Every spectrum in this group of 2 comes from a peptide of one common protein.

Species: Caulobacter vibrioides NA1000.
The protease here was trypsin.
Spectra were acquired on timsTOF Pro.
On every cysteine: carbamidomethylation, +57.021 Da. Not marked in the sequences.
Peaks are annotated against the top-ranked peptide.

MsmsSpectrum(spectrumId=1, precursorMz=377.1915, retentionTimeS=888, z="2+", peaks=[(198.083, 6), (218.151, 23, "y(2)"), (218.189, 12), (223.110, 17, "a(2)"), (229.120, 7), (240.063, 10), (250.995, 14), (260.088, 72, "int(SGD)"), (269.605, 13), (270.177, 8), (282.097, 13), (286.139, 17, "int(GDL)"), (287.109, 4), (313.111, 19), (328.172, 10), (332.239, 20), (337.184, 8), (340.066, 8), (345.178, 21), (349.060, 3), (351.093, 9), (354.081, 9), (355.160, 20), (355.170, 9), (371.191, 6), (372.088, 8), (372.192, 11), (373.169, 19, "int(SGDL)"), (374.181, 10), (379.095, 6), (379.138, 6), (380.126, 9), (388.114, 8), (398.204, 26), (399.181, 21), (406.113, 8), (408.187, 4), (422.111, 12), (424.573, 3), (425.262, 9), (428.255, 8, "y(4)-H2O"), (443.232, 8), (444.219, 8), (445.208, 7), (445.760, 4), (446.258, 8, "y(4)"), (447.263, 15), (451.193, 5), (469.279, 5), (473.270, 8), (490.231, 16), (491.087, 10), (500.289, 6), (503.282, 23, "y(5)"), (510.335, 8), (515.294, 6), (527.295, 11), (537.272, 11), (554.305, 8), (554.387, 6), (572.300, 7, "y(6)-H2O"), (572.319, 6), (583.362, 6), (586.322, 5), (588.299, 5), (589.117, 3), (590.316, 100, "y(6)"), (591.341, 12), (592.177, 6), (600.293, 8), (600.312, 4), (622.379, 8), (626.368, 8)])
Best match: YSGDLAK - 99%

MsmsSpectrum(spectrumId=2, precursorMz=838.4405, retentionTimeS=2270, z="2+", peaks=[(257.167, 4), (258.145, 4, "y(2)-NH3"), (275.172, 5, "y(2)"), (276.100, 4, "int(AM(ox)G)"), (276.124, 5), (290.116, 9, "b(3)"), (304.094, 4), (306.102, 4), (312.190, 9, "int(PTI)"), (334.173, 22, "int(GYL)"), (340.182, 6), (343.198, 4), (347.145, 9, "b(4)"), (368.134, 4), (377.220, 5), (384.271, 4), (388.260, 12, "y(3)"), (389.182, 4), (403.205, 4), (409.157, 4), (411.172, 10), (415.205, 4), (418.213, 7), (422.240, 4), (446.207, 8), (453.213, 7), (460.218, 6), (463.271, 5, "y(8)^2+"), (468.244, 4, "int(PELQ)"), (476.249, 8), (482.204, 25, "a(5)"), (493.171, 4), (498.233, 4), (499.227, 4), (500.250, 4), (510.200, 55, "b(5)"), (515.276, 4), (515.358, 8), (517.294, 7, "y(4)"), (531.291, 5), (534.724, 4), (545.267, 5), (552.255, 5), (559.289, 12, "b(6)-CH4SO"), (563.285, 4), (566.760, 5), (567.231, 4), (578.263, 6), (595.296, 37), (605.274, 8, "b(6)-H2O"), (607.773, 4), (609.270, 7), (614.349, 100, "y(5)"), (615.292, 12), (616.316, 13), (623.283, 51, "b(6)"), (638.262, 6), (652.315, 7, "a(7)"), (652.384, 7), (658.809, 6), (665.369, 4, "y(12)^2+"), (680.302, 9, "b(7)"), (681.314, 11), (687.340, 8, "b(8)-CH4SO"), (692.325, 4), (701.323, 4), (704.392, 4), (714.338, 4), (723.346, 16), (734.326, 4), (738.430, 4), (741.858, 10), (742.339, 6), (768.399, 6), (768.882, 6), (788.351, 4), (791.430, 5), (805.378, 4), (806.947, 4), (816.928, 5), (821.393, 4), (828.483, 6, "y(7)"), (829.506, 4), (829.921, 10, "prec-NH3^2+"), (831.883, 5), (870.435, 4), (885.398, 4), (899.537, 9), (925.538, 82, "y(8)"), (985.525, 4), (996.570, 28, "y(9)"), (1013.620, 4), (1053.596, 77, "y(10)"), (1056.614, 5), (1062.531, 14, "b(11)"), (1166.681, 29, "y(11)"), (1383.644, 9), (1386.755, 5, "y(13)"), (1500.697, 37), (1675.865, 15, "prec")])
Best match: AAM(ox)GYLGAPTIPELQK - 99%

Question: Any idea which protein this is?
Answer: Inosine-5'-monophosphate dehydrogenase (guaB, A0A0H3C768).

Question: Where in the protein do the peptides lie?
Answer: YSGDLAK (341-347), AAMGYLGAPTIPELQK (439-454).

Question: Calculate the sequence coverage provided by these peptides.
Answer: 5% (23 of 487 residues).